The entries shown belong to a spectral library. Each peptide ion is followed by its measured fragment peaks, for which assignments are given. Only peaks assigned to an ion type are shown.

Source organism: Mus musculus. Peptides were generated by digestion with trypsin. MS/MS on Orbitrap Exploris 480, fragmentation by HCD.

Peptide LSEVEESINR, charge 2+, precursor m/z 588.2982
	175.119|35 "y1"
	183.114|39 "b2-H2O"
	201.123|58 "b2"
	489.277|35 "y4"
	618.322|60 "y5"
	747.360|100 "y6"
	846.434|89 "y7"
	1062.521|51 "y9"
Conf.: near certain

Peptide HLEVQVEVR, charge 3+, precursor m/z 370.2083
	175.119|100 "y1"
	223.156|28 "a2"
	251.151|81 "b2"
	274.188|94 "y2"
	362.184|75 "b3-H2O"
	380.195|72 "b3"
	403.232|67 "y3"
	479.261|56 "b4"
	502.301|86 "y4"
	607.319|30 "b5"
	613.333|63 "y5-NH3"
Conf.: near certain

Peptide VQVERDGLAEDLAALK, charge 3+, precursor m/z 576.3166
	211.108|18 "b2-NH3"
	228.135|36 "b2"
	260.198|26 "y2"
	331.235|18 "y3"
	402.273|14 "y4"
	630.388|19 "y6"
	700.867|20 "y13++"
	734.366|25 "b14++"
	750.407|100 "y14++"
	759.427|23 "y7"
	784.389|23 "b7"
	805.929|24 "y15-NH3++"
	830.476|26 "y8"
Conf.: near certain

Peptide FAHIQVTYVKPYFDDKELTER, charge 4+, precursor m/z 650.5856
	356.174|43 "b3"
	405.210|20 "y3"
	518.295|52 "y4"
	523.218|17 "internal PYFD"
	647.337|60 "y5"
	658.315|20 "y10++"
	697.837|23 "y11-H2O++"
	706.836|100 "y11++"
	770.896|17 "y12++"
	779.424|21 "b7-H2O"
	855.450|18 "b14++"
	952.484|19 "y15++"
	960.511|18 "b8"
	1152.568|18 "y9"
	1412.676|25 "y11"
Conf.: near certain

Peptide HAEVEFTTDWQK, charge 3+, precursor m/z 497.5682
	159.092|56 "Imm-W"
	201.088|19 "internal AE"
	209.103|55 "b2"
	217.081|29 "internal TD"
	258.144|22 "y2-NH3"
	275.172|21 "y2"
	315.143|24 "internal WQ"
	338.146|48 "b3"
	437.215|71 "b4"
	566.253|100 "b5"
	576.271|22 "y4"
	577.284|33 "y9++"
	677.331|32 "y5"
	778.374|36 "y6"
Conf.: near certain